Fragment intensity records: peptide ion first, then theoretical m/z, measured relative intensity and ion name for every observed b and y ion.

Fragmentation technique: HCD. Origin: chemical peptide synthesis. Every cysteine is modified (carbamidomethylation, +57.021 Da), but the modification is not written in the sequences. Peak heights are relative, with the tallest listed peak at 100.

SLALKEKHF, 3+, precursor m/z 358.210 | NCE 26
'166.086' '6' = y1
'201.123' '9' = b2
'303.145' '9' = y2
'344.692' '10' = y5(2+)
'401.235' '14' = y6(2+)
'431.240' '2' = y3
'436.753' '100' = y7(2+)
'493.295' '16' = y8(2+)
'560.283' '6' = y4
'688.378' '13' = y5
'801.462' '2' = y6

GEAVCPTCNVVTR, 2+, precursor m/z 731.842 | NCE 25
'175.119' '4' = y1
'187.071' '9' = b2
'258.108' '38' = b3
'276.167' '5' = y2
'357.177' '19' = b4
'375.235' '5' = y3
'473.742' '10' = y8(2+)
'517.208' '11' = b5
'553.758' '48' = y9(2+)
'588.346' '2' = y5
'603.292' '5' = y10(2+)
'638.810' '4' = y11(2+)
'748.377' '4' = y6
'849.425' '4' = y7
'946.477' '100' = y8
'1088.450' '3' = b10
'1106.508' '69' = y9
'1205.577' '5' = y10
'1276.614' '2' = y11

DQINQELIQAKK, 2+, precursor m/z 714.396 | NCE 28
'147.113' '11' = y1
'244.093' '100' = b2
'275.208' '11' = y2
'346.245' '13' = y3
'357.177' '13' = b3
'471.220' '7' = b4
'474.303' '17' = y4
'536.311' '13' = y9(2+)
'587.388' '13' = y5
'592.854' '22' = y10(2+)
'599.278' '4' = b5
'656.883' '7' = y11(2+)
'700.472' '17' = y6
'728.321' '7' = b6
'829.514' '26' = y7
'841.405' '7' = b7
'954.489' '7' = b8
'957.573' '20' = y8
'1071.616' '78' = y9
'1153.585' '4' = b10
'1184.700' '33' = y10

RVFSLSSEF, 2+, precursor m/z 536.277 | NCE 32
'166.086' '100' = y1
'256.177' '3' = b2
'295.129' '5' = y2
'345.700' '1' = b6(2+)
'382.161' '2' = y3
'403.245' '8' = b3
'469.193' '1' = y4
'490.277' '34' = b4
'603.361' '47' = b5
'690.393' '48' = b6
'777.425' '54' = b7
'906.468' '100' = b8

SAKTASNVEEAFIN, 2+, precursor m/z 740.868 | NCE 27
'133.061' '53' = y1
'159.076' '3' = b2
'246.145' '90' = y2
'287.171' '6' = b3
'380.203' '6' = b8(2+)
'388.219' '5' = b4
'393.213' '16' = y3
'444.725' '19' = b9(2+)
'459.256' '12' = b5
'464.250' '6' = y4
'509.246' '99' = b10(2+)
'544.765' '100' = b11(2+)
'546.288' '7' = b6
'593.293' '3' = y5
'618.299' '25' = b12(2+)
'660.331' '9' = b7
'674.841' '5' = b13(2+)
'722.336' '4' = y6
'759.400' '20' = b8
'888.442' '15' = b9
'1017.485' '20' = b10
'1088.522' '83' = b11
'1235.590' '92' = b12
'1348.674' '10' = b13

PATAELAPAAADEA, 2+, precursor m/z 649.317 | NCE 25
'169.097' '13' = b2
'219.098' '20' = y2
'270.145' '18' = b3
'334.124' '22' = y3
'341.182' '5' = b4
'405.162' '13' = y4
'470.225' '6' = b5
'476.199' '5' = y5
'583.309' '82' = b6
'644.289' '84' = y7
'654.346' '100' = b7
'751.398' '11' = b8
'822.436' '15' = b9
'893.473' '13' = b10
'964.510' '20' = b11
'1079.537' '16' = b12
'1208.579' '3' = b13

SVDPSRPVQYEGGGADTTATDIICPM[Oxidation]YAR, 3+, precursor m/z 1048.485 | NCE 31
'175.119' '18' = y1
'187.108' '23' = b2
'246.156' '14' = y2
'302.135' '9' = b3
'407.173' '11' = y6(2+)
'409.219' '12' = y3
'642.321' '32' = b6
'653.308' '88' = y5
'808.371' '12' = b16(2+)
'813.338' '100' = y6
'838.442' '23' = b8
'858.895' '23' = b17(2+)
'886.403' '8' = y16(2+)
'926.422' '85' = y7
'944.937' '8' = b19(2+)
'966.500' '45' = b9
'1039.506' '38' = y8
'1129.564' '26' = b10
'1154.533' '33' = y9
'1255.581' '52' = y10
'1258.606' '39' = b11
'1315.628' '32' = b12
'1326.618' '30' = y11
'1372.649' '20' = b13
'1427.666' '24' = y12
'1429.671' '15' = b14
'1500.708' '17' = b15
'1528.713' '8' = y13
'1615.735' '21' = b16

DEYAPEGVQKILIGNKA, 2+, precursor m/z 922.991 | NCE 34
'218.150' '15' = y2
'245.077' '100' = b2
'332.193' '5' = y3
'389.214' '27' = y4
'408.140' '59' = b3
'479.177' '10' = b4
'502.298' '14' = y5
'570.859' '4' = y11(2+)
'615.382' '15' = y6
'635.380' '2' = y12(2+)
'683.906' '37' = y13(2+)
'719.425' '9' = y14(2+)
'728.466' '9' = y7
'800.956' '2' = y15(2+)
'856.561' '8' = y8
'861.362' '3' = b8
'984.620' '8' = y9
'1083.688' '2' = y10
'1140.710' '9' = y11
'1230.600' '5' = b11
'1269.753' '3' = y12
'1343.684' '3' = b12
'1366.805' '26' = y13
'1437.842' '2' = y14
'1456.768' '2' = b13

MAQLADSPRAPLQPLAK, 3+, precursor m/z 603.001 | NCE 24
'147.113' '1' = y1
'203.085' '22' = b2
'218.150' '2' = y2
'331.143' '35' = b3
'428.287' '5' = y4
'444.228' '11' = b4
'515.265' '5' = b5
'545.840' '8' = y10(2+)
'589.356' '22' = y11(2+)
'630.292' '2' = b6
'646.870' '38' = y12(2+)
'682.388' '97' = y13(2+)
'738.930' '100' = y14(2+)
'766.482' '1' = y7
'802.960' '79' = y15(2+)
'838.478' '54' = y16(2+)

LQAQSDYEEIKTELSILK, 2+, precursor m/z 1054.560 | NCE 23
'147.113' '9' = y1
'242.150' '28' = b2
'260.197' '21' = y2
'313.187' '12' = b3
'373.281' '8' = y3
'441.246' '19' = b4
'460.313' '15' = y4
'528.278' '6' = b5
'573.397' '14' = y5
'643.305' '27' = b6
'803.487' '19' = y7
'806.368' '8' = b7
'868.423' '11' = b15(2+)
'898.470' '25' = y15(2+)
'924.965' '19' = b16(2+)
'931.582' '29' = y8
'933.988' '100' = y16(2+)
'935.411' '9' = b8
'981.507' '23' = b17(2+)
'998.018' '16' = y17(2+)
'1044.666' '17' = y9
'1064.453' '13' = b9
'1173.709' '18' = y10
'1177.537' '16' = b10
'1302.751' '18' = y11
'1465.815' '32' = y12
'1580.842' '17' = y13
'1667.874' '28' = y14
'1848.923' '8' = b16

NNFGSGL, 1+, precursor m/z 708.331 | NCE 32
'132.102' '4' = y1
'189.123' '8' = y2
'229.093' '100' = b2
'276.155' '11' = y3
'333.177' '5' = y4
'376.162' '47' = b3
'433.183' '6' = b4
'480.245' '16' = y5
'520.215' '2' = b5
'577.237' '2' = b6

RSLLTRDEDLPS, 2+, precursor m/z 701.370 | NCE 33
'203.103' '21' = y2
'316.187' '1' = y3
'364.232' '2' = b6(2+)
'421.746' '16' = b7(2+)
'470.309' '2' = b4
'486.267' '6' = b8(2+)
'543.781' '100' = b9(2+)
'571.356' '1' = b5
'600.323' '12' = b10(2+)
'648.849' '5' = b11(2+)
'1158.600' '1' = y10
'1245.632' '3' = y11

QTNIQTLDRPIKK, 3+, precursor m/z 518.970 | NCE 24
'147.113' '4' = y1
'230.114' '49' = b2
'321.227' '1' = y5(2+)
'344.156' '12' = b3
'388.292' '1' = y3
'435.282' '6' = y7(2+)
'457.241' '3' = b4
'485.345' '3' = y4
'485.806' '25' = y8(2+)
'535.783' '3' = b9(2+)
'549.835' '53' = y9(2+)
'606.377' '54' = y10(2+)
'641.446' '4' = y5
'663.399' '100' = y11(2+)
'704.899' '3' = b12(2+)
'713.922' '7' = y12(2+)
'869.557' '3' = y7

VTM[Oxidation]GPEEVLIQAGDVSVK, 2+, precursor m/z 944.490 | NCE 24
'147.113' '18' = y1
'333.213' '38' = y3
'348.159' '9' = b3
'405.180' '29' = b4
'432.282' '18' = y4
'547.309' '9' = y5
'604.330' '41' = y6
'631.276' '12' = b6
'675.367' '41' = y7
'742.404' '18' = y14(2+)
'760.318' '21' = b7
'803.426' '85' = y8
'844.432' '79' = y16(2+)
'859.387' '29' = b8
'894.956' '41' = y17(2+)
'916.510' '68' = y9
'972.471' '29' = b9
'1029.594' '100' = y10
'1085.555' '26' = b10
'1128.662' '44' = y11
'1213.613' '15' = b11
'1257.705' '18' = y12
'1284.650' '15' = b12
'1483.800' '24' = y14
'1540.822' '59' = y15
'1555.767' '9' = b15